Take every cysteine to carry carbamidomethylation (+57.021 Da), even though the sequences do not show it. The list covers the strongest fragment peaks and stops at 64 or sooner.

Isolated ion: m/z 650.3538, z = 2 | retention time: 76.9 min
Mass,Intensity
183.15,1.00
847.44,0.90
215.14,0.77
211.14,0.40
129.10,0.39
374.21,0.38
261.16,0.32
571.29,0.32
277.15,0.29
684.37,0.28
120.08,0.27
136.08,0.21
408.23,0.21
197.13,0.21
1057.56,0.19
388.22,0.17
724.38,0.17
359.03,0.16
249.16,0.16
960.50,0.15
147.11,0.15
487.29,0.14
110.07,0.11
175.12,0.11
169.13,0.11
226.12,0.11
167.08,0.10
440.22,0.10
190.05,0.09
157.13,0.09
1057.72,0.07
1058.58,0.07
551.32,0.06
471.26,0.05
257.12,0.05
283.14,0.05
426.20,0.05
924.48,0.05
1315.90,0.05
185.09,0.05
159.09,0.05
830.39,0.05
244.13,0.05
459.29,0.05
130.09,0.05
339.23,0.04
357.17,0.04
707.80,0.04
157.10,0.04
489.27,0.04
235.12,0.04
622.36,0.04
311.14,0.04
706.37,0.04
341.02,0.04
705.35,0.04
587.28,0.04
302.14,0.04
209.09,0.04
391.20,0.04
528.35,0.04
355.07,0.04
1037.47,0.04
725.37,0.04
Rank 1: EIPIYLYFNK - 99%
Theoretical neutral mass: 1298.6911 Da
Matched intensity: 72%
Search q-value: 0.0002
Protein: Sidoreflexin (LOC550915, A0A7M7RA87)
Position in protein: 315-324
Species: Apis mellifera
Order not fixed by the main ion series: E1-I2
Peak identities: 120.08 immonium F | 129.10 y_1-H2O | 130.09 y_1-NH3 | 136.08 immonium Y | 147.11 y_1 | 183.15 int IP-CO | 211.14 int IP | 215.14 a_2 | 244.13 y_2-NH3 | 249.16 int IY-CO | 261.16 y_2 | 277.15 int IY | 283.14 int YF-CO | 311.14 int YF | 374.21 int PIY | 391.20 y_3-NH3 | 408.23 y_3 | 440.22 int YLY | 487.29 int IPIY | 571.29 y_4 | 684.37 y_5 | 830.39 y_6-NH3 | 847.44 y_6 | 960.50 y_7 | 1057.56 y_8

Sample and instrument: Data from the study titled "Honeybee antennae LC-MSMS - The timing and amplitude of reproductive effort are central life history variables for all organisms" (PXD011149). organism=Apis mellifera. The sample was digested using trypsin. Instrument: Q Exactive.